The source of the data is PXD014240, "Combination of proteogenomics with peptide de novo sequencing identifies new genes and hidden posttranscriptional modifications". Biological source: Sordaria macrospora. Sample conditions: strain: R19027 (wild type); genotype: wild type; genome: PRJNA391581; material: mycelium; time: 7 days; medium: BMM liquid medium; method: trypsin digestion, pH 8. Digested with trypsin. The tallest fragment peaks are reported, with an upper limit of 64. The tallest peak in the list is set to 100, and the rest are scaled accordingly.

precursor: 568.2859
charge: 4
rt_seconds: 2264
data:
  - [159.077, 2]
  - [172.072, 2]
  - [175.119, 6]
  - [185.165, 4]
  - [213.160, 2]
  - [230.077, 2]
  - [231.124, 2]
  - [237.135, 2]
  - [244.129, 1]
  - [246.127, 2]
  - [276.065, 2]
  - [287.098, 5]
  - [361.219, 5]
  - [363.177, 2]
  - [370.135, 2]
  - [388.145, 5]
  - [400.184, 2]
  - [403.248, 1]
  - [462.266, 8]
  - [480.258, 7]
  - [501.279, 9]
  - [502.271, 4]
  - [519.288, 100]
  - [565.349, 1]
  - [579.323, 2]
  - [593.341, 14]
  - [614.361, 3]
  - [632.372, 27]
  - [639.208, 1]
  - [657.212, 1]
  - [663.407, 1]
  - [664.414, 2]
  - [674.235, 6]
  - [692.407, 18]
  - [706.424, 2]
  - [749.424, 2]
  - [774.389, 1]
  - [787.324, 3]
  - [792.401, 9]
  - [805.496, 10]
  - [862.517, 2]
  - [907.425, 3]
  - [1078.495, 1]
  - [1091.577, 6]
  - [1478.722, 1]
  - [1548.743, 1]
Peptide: DKHVIVIGGGDTGNDC(+57.02)IGTSVR [99%]
Modifications: carbamidomethylation on C16; Mass error: +1.1 ppm; Bonds covered: 15 of 21; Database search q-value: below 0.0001; Protein: Glutamate synthase [NADH] (SMACR_02431, A0A8S8ZNE8); Species: Sordaria macrospora; Residues whose order the peaks leave open: D1-K2, H3-V4, G9-D11, G13-N14, S20-V21
Assigned peaks: {"y1": 175.119, "y3": 361.219, "y4": 462.266, "y5": 519.288, "y6": 632.372, "y7": 792.401, "y8": 907.425, "y10": 1078.495, "b2": 244.129, "b4": 480.258, "b5": 593.341, "b6": 692.407, "b7": 805.496, "b7^2": 403.248, "b8": 862.517, "b11": 1091.577, "b15": 1478.722, "y5-H2O": 501.279, "y6-H2O": 614.361, "y7-H2O": 774.389, "b3-H2O": 363.177, "a5": 565.349, "a6": 664.414, "int TG": 159.077, "int GN": 172.072, "int VI-CO": 185.165, "int VI": 213.160, "int ND": 230.077, "int HV": 237.135, "int DC(+57.02)": 276.065, "int GND": 287.098, "int DTGN": 388.145}